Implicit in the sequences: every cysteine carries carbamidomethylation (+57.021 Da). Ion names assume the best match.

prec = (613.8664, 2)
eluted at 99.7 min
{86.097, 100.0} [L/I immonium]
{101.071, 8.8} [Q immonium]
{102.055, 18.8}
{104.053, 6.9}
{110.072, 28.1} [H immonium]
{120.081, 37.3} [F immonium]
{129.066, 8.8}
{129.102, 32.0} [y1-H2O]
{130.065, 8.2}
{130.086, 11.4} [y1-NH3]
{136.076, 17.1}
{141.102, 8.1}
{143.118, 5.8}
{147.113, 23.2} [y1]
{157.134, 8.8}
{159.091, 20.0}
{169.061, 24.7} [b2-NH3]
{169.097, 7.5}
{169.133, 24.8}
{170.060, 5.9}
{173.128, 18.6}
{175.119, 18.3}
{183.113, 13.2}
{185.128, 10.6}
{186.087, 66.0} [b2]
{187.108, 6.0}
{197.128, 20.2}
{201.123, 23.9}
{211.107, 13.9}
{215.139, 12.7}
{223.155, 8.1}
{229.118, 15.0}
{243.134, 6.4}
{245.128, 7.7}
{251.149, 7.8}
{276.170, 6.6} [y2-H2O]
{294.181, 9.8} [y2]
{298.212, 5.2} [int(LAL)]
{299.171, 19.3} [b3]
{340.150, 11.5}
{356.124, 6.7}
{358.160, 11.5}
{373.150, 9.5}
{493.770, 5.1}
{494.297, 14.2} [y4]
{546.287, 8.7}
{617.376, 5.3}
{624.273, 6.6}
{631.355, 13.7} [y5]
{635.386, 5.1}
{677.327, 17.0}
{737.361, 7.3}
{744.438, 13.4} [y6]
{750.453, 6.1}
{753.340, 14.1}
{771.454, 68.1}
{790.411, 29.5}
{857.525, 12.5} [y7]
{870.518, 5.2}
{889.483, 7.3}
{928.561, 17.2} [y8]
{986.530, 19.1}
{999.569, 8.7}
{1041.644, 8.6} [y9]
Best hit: GQLALLHSLFK
Posterior probability: 0.99
Other candidates: n/a
Mods: none
Elemental formula: C58H95N15O14
Backbone bonds with an ion: 8 of 10
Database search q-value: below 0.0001
Probably mixed in: EVEVPGLVVMR, 2+, precursor 614.34. Ions: y1 = 175.119, b2 = 229.118, b3 = 358.160, y5 = 617.376, y7 = 771.454, y8 = 870.518, y9 = 999.569

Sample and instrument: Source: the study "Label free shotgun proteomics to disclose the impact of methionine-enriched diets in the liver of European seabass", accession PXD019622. This one is from Dicentrarchus labrax. Sample conditions: material: liver; time: 85 days of feeding. Enzyme used for proteolysis: trypsin. The measurements were made on Q Exactive.